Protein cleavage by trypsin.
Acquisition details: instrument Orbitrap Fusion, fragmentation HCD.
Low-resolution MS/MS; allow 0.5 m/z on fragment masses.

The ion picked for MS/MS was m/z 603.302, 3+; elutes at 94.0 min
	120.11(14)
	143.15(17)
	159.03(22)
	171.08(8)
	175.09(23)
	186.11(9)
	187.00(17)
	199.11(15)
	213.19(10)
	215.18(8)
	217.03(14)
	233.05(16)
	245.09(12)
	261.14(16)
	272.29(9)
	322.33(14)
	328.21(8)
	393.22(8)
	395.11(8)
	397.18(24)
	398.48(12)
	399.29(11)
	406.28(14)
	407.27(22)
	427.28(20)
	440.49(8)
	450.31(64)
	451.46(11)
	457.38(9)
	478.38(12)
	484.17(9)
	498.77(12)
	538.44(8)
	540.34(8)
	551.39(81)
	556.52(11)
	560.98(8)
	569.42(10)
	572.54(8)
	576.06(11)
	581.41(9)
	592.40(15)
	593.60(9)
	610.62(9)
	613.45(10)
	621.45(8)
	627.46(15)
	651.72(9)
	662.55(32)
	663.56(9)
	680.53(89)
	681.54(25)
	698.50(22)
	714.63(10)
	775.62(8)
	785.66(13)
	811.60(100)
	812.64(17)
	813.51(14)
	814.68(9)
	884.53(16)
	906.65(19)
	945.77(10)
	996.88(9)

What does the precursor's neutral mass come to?
1806.884 Da; that is (m/z − 1.00728) times 3.

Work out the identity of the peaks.
175.09: y1 | 322.33: y2 | 393.22: y3 | 450.31: y4 | 551.39: y5 | 680.53: y6 | 187.00: b2 | 613.45: b6 | 407.27: b8(2+) | 884.53: b9 | 398.48: b8-H2O(2+) | 811.60: y7 or y15(2+) | 120.11: imm(F) | 451.46: y4 13C | 681.54: y6 13C

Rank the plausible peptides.
#1 VSPTEVEAALMETGAFR, almost certain

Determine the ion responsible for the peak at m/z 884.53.
For m/z 884.53, the assignment is b9: the first 9 residues (VSPTEVEAA), charge 1+.

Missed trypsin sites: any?
Zero.

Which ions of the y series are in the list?
y1, y2, y3, y4, y5 and y6.

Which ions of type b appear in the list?
b2, b6, b8 and b9.